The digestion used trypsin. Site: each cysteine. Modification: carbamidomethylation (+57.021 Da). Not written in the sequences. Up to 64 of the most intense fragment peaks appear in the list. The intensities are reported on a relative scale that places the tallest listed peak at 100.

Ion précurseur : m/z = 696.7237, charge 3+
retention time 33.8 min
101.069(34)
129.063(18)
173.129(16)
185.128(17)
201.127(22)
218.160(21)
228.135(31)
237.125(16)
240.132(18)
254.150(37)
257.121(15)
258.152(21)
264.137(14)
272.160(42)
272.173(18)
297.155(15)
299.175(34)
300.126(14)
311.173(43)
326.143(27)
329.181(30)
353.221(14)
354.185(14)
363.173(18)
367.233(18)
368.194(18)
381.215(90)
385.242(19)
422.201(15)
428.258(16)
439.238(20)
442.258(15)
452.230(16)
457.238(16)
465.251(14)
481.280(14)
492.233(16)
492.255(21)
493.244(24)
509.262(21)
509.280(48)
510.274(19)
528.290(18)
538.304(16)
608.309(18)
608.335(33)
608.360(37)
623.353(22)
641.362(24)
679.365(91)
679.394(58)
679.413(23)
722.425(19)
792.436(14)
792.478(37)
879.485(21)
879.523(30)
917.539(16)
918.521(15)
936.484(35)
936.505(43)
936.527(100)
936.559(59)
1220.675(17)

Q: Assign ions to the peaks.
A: 381.215 y3 +YAK, 509.280 y4 +Q, 608.335 y5 +V, 679.365 y6 +A, 879.485 y8 +SI, 936.505 y9 +G, 1220.675 y13, 129.063 b2 +AG, 257.121 b3 +Q, 457.238 b5 +SL, 641.362 b7 +AI, 492.255 y4-NH3, 918.521 y9-H2O, 326.143 b4-H2O, 439.238 b5-H2O, 510.274 b6-H2O, 623.353 b7-H2O, 722.425 b8-H2O, 101.069 a2, 254.150 internal SLA-H2O, 272.160 internal SLA, 329.181 internal QSL, 385.242 internal SLAI

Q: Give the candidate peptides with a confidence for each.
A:
  AGQSLAIVGAGGGLGSIAVQYAK (confidence 99%)

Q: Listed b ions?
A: b2, b3, b5 and b7.

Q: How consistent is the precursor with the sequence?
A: By calculation the m/z is 696.7198, which means an error of +5.6 ppm.

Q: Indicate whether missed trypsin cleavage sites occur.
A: The peptide contains none.